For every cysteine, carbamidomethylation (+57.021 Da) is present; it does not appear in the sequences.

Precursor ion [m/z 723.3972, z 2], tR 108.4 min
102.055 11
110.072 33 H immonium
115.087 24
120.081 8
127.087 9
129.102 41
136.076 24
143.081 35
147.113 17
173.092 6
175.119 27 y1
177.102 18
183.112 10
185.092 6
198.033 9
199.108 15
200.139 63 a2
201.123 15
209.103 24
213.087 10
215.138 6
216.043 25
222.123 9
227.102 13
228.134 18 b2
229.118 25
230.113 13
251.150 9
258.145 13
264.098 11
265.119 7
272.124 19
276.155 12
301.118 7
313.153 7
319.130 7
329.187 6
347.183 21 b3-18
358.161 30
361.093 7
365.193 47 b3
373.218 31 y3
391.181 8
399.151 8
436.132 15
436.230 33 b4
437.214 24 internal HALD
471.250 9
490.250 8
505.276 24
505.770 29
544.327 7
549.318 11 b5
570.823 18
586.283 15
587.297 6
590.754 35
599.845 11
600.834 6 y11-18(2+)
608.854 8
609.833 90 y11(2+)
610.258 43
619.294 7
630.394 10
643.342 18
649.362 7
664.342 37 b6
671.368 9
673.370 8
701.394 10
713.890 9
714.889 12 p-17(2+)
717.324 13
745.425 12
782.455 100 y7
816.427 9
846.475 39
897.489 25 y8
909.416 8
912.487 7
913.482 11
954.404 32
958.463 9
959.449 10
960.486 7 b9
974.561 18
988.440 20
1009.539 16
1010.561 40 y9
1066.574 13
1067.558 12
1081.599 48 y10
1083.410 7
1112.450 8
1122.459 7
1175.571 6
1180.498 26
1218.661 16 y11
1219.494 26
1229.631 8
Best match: NIHALDPQAIPTR - high, 99%
Chemical formula: C63H104N20O19
Calculated mass: 1444.7787 Da
Explained intensity: 37%
Bonds covered: 8 of 12
Residues whose order the peaks leave open: N1-I2, P7-A9, P11-T12

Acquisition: Conditions of this sample: organism: Synechococcus; treatment: uninfected. Proteins were proteolysed with trypsin. Fragmentation: HCD; instrument: Q Exactive.